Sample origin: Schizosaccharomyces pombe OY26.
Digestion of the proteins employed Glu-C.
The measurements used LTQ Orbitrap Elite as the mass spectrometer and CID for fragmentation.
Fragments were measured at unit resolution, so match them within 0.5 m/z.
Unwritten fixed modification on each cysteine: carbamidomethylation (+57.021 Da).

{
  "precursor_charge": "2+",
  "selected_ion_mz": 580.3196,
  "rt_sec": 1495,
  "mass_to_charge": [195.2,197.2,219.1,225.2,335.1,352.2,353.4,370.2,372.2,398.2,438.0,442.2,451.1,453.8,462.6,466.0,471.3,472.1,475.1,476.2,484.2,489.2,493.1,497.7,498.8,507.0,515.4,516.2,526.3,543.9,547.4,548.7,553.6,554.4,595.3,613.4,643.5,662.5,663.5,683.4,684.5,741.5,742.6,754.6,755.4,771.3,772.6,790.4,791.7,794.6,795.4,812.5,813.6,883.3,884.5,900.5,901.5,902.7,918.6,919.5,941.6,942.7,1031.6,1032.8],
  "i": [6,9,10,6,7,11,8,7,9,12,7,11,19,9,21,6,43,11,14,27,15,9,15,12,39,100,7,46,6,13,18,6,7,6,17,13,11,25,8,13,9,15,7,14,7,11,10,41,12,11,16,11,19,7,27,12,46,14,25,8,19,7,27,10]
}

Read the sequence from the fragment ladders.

Charge 2+ and m/z 580.3196 put the neutral mass of the precursor at 1158.625 Da.

y ladder, starting at 19.018 for water plus a proton, read from the C-terminus:
y2 219.1: +200.1 = a mass that would fit A + E, or L/I + S, or T + V
y ion 547.4: +328.3 = a gap that this step does not resolve
y ion 662.5: +115.1 = D
y ion 790.4: +127.9 = K/Q
y ion 918.6: +128.2 = K/Q
y ion 1031.6: +113.0 = L/I
Step from the final y ion to the whole peptide (MH+): 128.0 = K/Q

Start at 1.007 (a proton) and follow the b series from the N-terminus:
b ion 370.2: +369.2 = a gap that this step does not resolve
b ion 613.4: +243.2 = a mass that would fit D + K/Q, or E + N, or G + W, or R + S
b ion 741.5: +128.1 = K/Q
b ion 812.5: +71.0 = A
b ion 941.6: +129.1 = E
End of the b ladder to MH+ - H2O: 200.0 = a mass that would fit A + E, or L/I + S, or T + V

Combined: (K/Q)L(K/Q)(K/Q)D(K/Q)AE<gap 200.1>. These steps give only the mass of each gap. L stands for leucine or isoleucine, which have the same mass.

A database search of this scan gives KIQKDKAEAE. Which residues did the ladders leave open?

200.1: AE, 200.080 by calculation
Total: 1158.624 Da calculated, 1158.625 Da from the precursor.

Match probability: 99%
Peak annotations:
| m/z | ion |
|---|---|
| 219.1 | y2 |
| 547.4 | y5 |
| 662.5 | y6 |
| 790.4 | y7 |
| 918.6 | y8 |
| 1031.6 | y9 |
| 516.2 | y9++ |
| 370.2 | b3 |
| 613.4 | b5 |
| 741.5 | b6 |
| 812.5 | b7 |
| 941.6 | b8 |
| 471.3 | b8++ |
| 507.0 | b9++ |
| 900.5 | y8-H2O |
| 901.5 | y8-NH3 |
| 225.2 | b2-NH3 |
| 595.3 | b5-H2O |
| 794.6 | b7-H2O |
| 663.5 | y6 isotope |
| 742.6 | b6 isotope |
| 902.7 | y8-NH3 isotope |
| 919.5 | y8 isotope |
| 942.7 | b8 isotope |
| 1032.8 | y9 isotope |